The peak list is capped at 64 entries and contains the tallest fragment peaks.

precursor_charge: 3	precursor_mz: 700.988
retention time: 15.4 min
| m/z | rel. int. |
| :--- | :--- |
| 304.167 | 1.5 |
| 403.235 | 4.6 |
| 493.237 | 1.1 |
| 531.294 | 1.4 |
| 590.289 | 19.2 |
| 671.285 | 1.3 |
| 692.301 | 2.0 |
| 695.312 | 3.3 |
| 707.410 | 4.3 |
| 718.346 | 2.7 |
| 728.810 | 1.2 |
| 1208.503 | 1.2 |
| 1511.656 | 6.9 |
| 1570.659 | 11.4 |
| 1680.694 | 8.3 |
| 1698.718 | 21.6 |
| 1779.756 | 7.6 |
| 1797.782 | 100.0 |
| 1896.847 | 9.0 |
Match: FVGVNQHLQPTEDGDC[Carbamidomethyl]ER 60%; none of these 40%
Measured neutral mass: 2099.942 Da
Explained peaks:
1797.78 → b16
1698.72 → y14
1680.69 → y14-H2O
403.24 → b4
695.31 → precursor-NH3+++
304.17 → b3
728.81 → y12++

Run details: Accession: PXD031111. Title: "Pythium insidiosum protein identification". Sample organism: Pythium sp. PV So7. The sample: strain: Pi-S; material: cell-free culture filtrate; medium: Sabouraud dextrose broth; time: 7 days; treatment: 25 °C (ambient temperature). Proteins were proteolysed with trypsin. The instrument was Bruker Daltonics micrOTOF series.